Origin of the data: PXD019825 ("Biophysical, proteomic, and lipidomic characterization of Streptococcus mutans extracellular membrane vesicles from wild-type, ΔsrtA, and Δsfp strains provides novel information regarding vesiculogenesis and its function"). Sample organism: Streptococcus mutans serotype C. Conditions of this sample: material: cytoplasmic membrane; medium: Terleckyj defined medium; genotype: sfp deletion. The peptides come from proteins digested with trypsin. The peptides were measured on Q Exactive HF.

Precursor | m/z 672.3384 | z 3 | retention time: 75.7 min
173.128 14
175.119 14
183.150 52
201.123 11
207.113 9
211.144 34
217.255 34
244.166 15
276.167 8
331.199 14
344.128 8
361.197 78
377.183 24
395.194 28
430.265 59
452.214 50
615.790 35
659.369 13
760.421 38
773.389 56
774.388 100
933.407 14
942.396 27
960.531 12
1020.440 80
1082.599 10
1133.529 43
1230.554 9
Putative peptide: WLDTRIPLSNDLDDWR - 90%
Monoisotopic mass: 2013.9908 Da
Mass error: +1.3 ppm
Bond coverage: 6 of 15
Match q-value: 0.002
Measured neutral mass: 2013.993 Da
Peaks accounted for: 1020.44 is y8+, 361.20 is y2+, 1133.53 is y9+, 615.79 is y10++, 175.12 is y1+, 933.41 is y7+, 1082.60 is b9+